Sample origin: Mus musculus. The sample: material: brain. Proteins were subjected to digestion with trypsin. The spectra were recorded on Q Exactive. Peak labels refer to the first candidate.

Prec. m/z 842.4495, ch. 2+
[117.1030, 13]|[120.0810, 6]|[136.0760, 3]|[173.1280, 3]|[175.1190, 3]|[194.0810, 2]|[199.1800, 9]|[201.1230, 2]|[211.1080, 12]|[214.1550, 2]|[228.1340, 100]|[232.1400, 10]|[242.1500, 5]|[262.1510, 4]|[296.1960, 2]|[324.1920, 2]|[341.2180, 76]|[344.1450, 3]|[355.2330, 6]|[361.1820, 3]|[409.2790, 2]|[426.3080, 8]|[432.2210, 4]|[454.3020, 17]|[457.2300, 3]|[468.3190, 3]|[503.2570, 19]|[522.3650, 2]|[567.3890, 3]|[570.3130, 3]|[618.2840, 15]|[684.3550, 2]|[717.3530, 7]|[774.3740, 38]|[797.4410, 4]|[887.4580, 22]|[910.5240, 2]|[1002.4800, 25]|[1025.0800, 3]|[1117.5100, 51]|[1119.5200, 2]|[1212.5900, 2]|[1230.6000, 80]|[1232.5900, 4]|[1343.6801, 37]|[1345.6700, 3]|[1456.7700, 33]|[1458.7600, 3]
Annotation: 175.12 = y1 +R, 232.14 = y2 +G, 361.18 = y3 +E, 432.22 = y4 +A, 503.26 = y5 +A, 618.28 = y6 +D, 717.35 = y7 +V, 774.37 = y8 +G, 887.46 = y9 +L, 1002.48 = y10 +D, 1117.51 = y11 +D, 1230.60 = y12 +L, 1343.68 = y13 +I, 1456.77 = y14 +L, 228.13 = b2 +VQ, 341.22 = b3 +L, 454.30 = b4 +I, 567.39 = b5 +L, 797.44 = b7 +DD, 910.52 = b8 +L, 1212.59 = y12-H2O, 211.11 = b2-NH3, 324.19 = b3-NH3, 426.31 = a4, 214.16 = int. QL-CO, 242.15 = int. QL, 344.15 = int. LDD, 355.23 = int. QLI, 457.23 = int. ILDD, 468.32 = int. QLIL
Potential peptides:
* VQLILDDLGVDAAEGR (0.99)
Modified residues: none
Intensity explained: 90%
Bonds covered: 14 of 15
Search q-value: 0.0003
Source protein: Voltage-gated potassium channel regulatory subunit KCNF1 (Kcnf1, Q7TSH7)
Position in protein: 145-160
Residues whose order the peaks leave open: V1-Q2